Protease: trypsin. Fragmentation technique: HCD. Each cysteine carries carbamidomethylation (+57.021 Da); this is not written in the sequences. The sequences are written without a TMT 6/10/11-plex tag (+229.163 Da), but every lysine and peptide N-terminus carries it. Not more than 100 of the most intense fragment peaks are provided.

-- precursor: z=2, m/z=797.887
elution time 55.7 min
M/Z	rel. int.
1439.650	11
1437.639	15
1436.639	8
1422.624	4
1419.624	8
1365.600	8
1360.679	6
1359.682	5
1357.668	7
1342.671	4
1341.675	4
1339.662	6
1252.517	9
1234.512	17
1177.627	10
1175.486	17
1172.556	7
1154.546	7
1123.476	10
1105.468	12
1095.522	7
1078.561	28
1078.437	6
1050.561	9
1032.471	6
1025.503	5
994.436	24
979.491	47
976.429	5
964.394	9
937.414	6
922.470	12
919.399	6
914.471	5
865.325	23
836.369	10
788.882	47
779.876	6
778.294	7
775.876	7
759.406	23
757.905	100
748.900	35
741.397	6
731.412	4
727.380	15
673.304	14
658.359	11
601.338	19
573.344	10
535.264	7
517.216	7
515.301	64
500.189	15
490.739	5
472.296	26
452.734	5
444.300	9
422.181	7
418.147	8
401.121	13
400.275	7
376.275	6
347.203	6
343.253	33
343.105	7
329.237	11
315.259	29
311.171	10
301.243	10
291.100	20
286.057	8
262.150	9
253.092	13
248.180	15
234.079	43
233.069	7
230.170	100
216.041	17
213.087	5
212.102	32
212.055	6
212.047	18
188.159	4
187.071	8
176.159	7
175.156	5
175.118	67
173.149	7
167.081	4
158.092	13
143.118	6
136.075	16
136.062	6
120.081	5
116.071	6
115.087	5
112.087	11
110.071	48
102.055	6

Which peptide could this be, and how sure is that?
IEEGTYGVVY(+79.97)R (confident, 99%)

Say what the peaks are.
E immonium = 102.06; R-17 immonium = 112.09; Y immonium = 136.08; y1-17 = 158.09; y1 = 175.12; int(EG) = 187.07; Y(ph) immonium = 216.04; intact tag = 230.17; a1 = 315.26; int(VY(+79.97)) = 343.11; b1 = 343.25; y2-17 = 401.12; y2 = 418.15; a2 = 444.30; b2 = 472.30; y3-17 = 500.19; y3 = 517.22; a3 = 573.34; b3 = 601.34; b4 = 658.36; y5 = 673.30; a5 = 731.41; b5-18 = 741.40; parent-98^2 = 748.90; b5 = 759.41; parent-18^2 = 788.88; y6 = 836.37; y7-18 = 919.40; b6 = 922.47; y7 = 937.41; y8-18 = 976.43; b7 = 979.49; y8 = 994.44; a8 = 1050.56; b8 = 1078.56; y9-18 = 1105.47; y9 = 1123.48; b9 = 1177.63; y10-18 = 1234.51; y10 = 1252.52